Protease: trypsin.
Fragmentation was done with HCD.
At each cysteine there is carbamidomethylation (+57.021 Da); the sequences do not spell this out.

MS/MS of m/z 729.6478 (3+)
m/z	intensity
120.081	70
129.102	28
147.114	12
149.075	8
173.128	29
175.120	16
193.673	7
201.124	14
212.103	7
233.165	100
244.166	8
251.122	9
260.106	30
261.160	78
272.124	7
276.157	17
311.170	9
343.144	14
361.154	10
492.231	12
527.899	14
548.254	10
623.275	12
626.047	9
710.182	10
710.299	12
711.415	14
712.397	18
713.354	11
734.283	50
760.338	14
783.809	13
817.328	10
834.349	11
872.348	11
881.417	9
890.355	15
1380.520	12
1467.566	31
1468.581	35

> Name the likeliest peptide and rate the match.
LFMQTVSSDDSESHMSEEK
Conf.: 0.99
Lower-ranked matches: none

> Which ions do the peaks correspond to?
  120.081 immonium F
  129.102 y1-H2O+
  147.114 y1+
  173.128 internal TV-CO
  201.124 internal TV
  233.165 a2+
  260.106 internal MQ
  261.160 b2+
  276.157 y2+
  343.144 internal MQT-H2O
  361.154 internal MQT
  492.231 y4+
  623.275 y5+
  734.283 y13++
  760.338 y6+
  783.809 y14++
  834.349 y15++
  1380.520 y12+
  1467.566 y13+
  1468.581 y13+ 13C

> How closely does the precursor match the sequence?
With a calculated m/z of 729.6454, the error comes to +3.3 ppm.

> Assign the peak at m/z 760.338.
You are looking at y6+ at m/z 760.338, which corresponds to the last 6 residues (HMSEEK), charge 1+.

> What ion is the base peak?
The m/z 233.165 peak is a2+, meaning the first 2 residues (LF), charge 1+, minus CO.

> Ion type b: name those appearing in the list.
b2.